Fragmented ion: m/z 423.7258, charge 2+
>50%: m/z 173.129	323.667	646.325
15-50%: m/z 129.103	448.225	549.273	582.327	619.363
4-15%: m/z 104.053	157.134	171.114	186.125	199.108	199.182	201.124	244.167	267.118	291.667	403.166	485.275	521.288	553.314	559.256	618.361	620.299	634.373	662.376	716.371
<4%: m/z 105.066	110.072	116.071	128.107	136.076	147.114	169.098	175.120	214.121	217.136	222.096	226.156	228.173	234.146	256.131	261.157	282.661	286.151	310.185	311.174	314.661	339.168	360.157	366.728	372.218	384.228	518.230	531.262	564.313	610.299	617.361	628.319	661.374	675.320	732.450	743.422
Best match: SIPTGM[+15.9949]PK, 0.99
Molecular formula: C36H63N9O12S | Precursor mass error: +6.3 ppm | Bond coverage: 5 of 7 | From protein: CobQ/CobB/MinD/ParA nucleotide binding domain protein (DEACI_0223, A0A8S0X144) | Taxon: Acididesulfobacillus acetoxydans
Fragment assignments: 323.667 [y6^2+], 173.129 [a2], 646.325 [y6], 549.273 [y5], 582.327 [y6-CH4SO], 129.103 [y1-H2O], 448.225 [y4], 291.667 [y6-CH4SO^2+], 403.166 [internal PTGM[+15.9949]], 201.124 [b2], 244.167 [y2], 485.275 [y5-CH4SO], 171.114 [internal PT-CO], 199.108 [internal PT], 104.053 [imm(M)], 628.319 [y6-H2O], 314.661 [y6-H2O^2+], 384.228 [y4-CH4SO], 531.262 [y5-H2O], 147.114 [y1], 226.156 [y2-H2O], 256.131 [internal PTG]

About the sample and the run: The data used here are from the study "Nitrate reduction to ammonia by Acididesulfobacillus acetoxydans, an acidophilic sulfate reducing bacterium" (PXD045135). Organism of origin: Acididesulfobacillus acetoxydans. The sample: strain: DSM 29876; material: cells; medium: anoxic basal medium with glycerol and yeast extract; time: mid-exponential phase; treatment: nitrate as electron acceptor (20 mM nitrate). Proteins were cut into peptides with trypsin. Note that the data were acquired on Orbitrap Exploris 480 with HCD fragmentation.